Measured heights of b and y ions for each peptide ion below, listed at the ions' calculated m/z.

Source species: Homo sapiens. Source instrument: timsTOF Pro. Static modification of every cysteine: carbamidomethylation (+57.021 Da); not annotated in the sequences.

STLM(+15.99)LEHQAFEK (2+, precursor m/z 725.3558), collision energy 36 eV
276.155 (9999) y2,
1174.556 (8983) b10,
759.378 (7968) y6,
562.291 (7245) b5,
423.224 (6957) y3,
449.206 (5507) b4,
1001.505 (4057) y8,
888.421 (3767) y7,
494.261 (2898) y4

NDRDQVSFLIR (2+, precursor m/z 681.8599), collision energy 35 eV
734.456 (9999) y6,
635.388 (8227) y5,
728.332 (7216) b6,
501.205 (6201) b4,
862.515 (4809) y7,
1188.601 (4682) b10,
977.541 (4558) y8,
815.364 (3037) b7

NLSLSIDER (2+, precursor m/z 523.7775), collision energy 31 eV
619.305 (9999) y5,
819.421 (8193) y7,
732.389 (7592) y6,
932.505 (7470) y8,
315.166 (4699) b3,
532.273 (4338) y4,
743.393 (4096) b7,
304.162 (3374) y2,
419.188 (3012) y3

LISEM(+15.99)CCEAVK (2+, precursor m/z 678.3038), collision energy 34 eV
443.250 (9999) b4,
766.322 (6772) y6,
606.292 (5590) y5,
227.175 (5161) b2,
913.358 (4624) y7,
1129.432 (4516) y9,
1042.400 (4087) y8,
314.207 (3872) b3,
317.218 (2258) y3

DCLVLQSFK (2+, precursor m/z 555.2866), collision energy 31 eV
381.213 (9999) y3,
509.272 (7953) y4,
622.356 (7875) y5,
721.424 (6850) y6,
276.065 (5273) b2,
294.181 (5117) y2,
389.149 (3779) b3,
488.217 (3623) b4,
601.301 (3623) b5,
834.508 (3542) y7